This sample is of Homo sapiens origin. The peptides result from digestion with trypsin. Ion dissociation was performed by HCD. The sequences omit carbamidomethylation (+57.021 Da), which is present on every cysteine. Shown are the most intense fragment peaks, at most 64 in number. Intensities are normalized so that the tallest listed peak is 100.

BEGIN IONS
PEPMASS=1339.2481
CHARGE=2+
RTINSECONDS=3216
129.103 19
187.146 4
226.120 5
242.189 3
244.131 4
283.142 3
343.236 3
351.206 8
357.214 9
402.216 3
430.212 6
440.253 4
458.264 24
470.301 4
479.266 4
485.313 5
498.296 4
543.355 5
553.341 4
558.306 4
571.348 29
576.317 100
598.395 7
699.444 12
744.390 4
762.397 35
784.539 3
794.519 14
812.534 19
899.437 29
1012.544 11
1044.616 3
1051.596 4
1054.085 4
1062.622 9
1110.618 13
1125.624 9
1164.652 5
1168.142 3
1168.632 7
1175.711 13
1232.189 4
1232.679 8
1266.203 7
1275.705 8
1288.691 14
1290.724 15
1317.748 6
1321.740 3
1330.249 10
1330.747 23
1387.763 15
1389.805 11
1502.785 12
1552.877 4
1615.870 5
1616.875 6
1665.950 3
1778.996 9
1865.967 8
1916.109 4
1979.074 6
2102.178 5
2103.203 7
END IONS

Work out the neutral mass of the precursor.
Multiplying (m/z − 1.00728) by 2 gives a neutral mass of 2676.482 Da.

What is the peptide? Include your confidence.
TLKDLKLSYLDVYLIHWPQGFK 99%

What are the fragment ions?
[(129.103, "y1-H2O"), (187.146, "a2"), (226.120, "internal PQ"), (242.189, "internal LK"), (244.131, "internal KD"), (283.142, "internal PQG"), (343.236, "b3"), (351.206, "y3"), (357.214, "internal LKD"), (430.212, "internal PQGF"), (440.253, "b4-H2O"), (458.264, "b4"), (470.301, "internal LKDL"), (479.266, "y4"), (485.313, "internal KDLK"), (543.355, "a5"), (553.341, "b5-H2O"), (571.348, "b5"), (576.317, "y5"), (699.444, "b6"), (762.397, "y6"), (794.519, "b7-H2O"), (812.534, "b7"), (1012.544, "y8"), (1044.616, "b9-H2O"), (1051.596, "b17++"), (1054.085, "y17++"), (1062.622, "b9"), (1110.618, "y18++"), (1125.624, "y9"), (1168.142, "y19++"), (1175.711, "b10"), (1232.189, "y20++"), (1266.203, "b21++"), (1288.691, "y10"), (1290.724, "b11"), (1330.249, "p-H2O++"), (1330.747, "p-NH3++"), (1387.763, "y11"), (1389.805, "b12"), (1502.785, "y12"), (1552.877, "b13"), (1615.870, "y13"), (1616.875, "y13 isotope"), (1665.950, "b14"), (1865.967, "y15"), (1916.109, "b16"), (1979.074, "y16"), (2102.178, "b17")]

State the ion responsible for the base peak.
Identity of m/z 576.317: y5 - the last 5 residues (PQGFK), charge 1+.

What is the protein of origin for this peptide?
Aldo-keto reductase family 1 member B10 (AKR1B10, O60218), residues 96 to 117 (other genes whose proteins hold it: 1).